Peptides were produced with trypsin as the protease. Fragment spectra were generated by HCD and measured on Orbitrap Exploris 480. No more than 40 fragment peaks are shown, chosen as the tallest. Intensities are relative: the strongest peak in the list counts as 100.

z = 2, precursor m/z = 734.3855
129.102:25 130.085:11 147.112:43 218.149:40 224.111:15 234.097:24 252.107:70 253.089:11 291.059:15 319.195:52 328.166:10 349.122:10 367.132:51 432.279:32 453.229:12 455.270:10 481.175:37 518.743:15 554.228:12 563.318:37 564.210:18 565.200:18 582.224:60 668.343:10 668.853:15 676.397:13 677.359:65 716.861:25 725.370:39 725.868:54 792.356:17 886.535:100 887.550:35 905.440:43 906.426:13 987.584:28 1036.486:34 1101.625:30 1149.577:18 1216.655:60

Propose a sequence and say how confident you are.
{"GGHDNTPIIMLTAK": "high"}

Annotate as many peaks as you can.
147.112: y1, 218.149: y2, 319.195: y3, 432.279: y4, 563.318: y5, 676.397: y6, 886.535: y8, 987.584: y9, 1101.625: y10, 1216.655: y11, 677.359: y12++, 252.107: b3, 367.132: b4, 481.175: b5, 582.224: b6, 792.356: b8, 905.440: b9, 453.229: b9++, 1036.486: b10, 518.743: b10++, 129.102: y1-H2O, 130.085: y1-NH3, 234.097: b3-H2O, 349.122: b4-H2O, 564.210: b6-H2O, 565.200: b6-NH3, 224.111: a3, 554.228: a6, 725.370: precursor-H2O++, 725.868: precursor-NH3++, 253.089: int HD

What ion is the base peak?
m/z 886.535 is labelled y8, which refers to the last 8 residues (PIIMLTAK), charge 1+.

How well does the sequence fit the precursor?
Expected m/z 734.3849; deviation +0.9 ppm.

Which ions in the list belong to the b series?
b3, b4, b5, b6, b8, b9 and b10.

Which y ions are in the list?
y1, y2, y3, y4, y5, y6, y8, y9, y10, y11 and y12.